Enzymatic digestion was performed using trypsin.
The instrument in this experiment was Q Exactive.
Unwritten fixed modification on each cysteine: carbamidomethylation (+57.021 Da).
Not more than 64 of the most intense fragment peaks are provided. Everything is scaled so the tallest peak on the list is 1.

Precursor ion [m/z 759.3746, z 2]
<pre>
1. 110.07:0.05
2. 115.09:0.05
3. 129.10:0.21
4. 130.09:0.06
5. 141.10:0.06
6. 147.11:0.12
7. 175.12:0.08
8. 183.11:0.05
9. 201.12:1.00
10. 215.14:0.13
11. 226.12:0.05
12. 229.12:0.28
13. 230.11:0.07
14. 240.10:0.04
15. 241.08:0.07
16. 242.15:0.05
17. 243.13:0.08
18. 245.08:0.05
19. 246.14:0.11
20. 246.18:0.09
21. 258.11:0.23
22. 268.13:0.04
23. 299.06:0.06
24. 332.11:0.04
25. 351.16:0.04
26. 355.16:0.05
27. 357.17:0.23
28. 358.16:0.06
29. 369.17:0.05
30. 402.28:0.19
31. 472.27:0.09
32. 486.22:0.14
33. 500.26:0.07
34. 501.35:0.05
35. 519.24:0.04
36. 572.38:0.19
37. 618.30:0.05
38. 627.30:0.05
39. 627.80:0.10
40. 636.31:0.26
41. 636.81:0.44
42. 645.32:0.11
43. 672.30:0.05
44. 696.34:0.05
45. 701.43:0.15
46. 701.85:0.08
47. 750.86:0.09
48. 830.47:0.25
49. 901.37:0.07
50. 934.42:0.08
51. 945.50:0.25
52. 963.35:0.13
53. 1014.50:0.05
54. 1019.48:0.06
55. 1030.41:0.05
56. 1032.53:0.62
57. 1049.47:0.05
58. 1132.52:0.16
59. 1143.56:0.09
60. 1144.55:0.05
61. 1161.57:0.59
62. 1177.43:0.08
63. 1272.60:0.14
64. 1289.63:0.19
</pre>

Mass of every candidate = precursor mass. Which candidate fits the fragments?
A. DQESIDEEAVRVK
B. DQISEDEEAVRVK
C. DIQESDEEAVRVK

Option C.

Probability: 99%
Peak assignments: y1 = 147.11, y2 = 246.18, y3 = 402.28, y4 = 501.35, y5 = 572.38, y6 = 701.43, y7 = 830.47, y8 = 945.50, y9 = 1032.53, y10 = 1161.57, y11 = 1289.63, y11 2+ = 645.32, y12 2+ = 701.85, b2 = 229.12, b3 = 357.17, b4 = 486.22, y1-H2O = 129.10, y1-NH3 = 130.09, y10-H2O = 1143.56, y10-NH3 = 1144.55, y11-NH3 = 1272.60, y11-H2O 2+ = 636.31, y11-NH3 2+ = 636.81, a2 = 201.12, p-NH3 2+ = 750.86, internal QE-CO = 230.11, internal QE-H2O = 240.10, internal IQ = 242.15, internal DE = 245.08, internal QE = 258.11, internal ESD = 332.11